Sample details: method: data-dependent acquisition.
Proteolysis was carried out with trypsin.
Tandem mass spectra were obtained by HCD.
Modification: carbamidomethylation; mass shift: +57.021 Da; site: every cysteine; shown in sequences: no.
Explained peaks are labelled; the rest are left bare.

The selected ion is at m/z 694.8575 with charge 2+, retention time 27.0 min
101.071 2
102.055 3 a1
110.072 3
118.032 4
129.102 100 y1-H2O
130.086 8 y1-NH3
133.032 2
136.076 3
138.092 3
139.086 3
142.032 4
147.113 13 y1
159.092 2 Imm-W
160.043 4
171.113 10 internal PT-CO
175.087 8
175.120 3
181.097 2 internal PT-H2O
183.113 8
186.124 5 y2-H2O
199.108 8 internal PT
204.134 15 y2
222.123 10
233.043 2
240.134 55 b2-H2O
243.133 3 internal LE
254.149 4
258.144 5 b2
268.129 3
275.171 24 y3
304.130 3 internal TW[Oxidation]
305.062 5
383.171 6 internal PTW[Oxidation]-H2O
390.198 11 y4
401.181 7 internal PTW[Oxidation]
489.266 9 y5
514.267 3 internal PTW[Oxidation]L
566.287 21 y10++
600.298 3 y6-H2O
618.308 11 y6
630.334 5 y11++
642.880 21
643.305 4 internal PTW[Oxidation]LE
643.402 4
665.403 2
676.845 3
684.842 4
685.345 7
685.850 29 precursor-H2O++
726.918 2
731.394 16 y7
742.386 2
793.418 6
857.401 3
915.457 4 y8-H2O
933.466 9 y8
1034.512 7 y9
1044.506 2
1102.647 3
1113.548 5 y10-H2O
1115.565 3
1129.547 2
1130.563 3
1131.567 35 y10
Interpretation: EKPTW[Oxidation]LEVDAGK
ID confidence: 0.90
Mods: oxidation on W5
Calculated monoisotopic mass: 1387.6983 Da
Precursor mass error: +1.5 ppm
Intensity explained: 76%
Bond coverage: 11 of 11
Observed mass: 1387.700 Da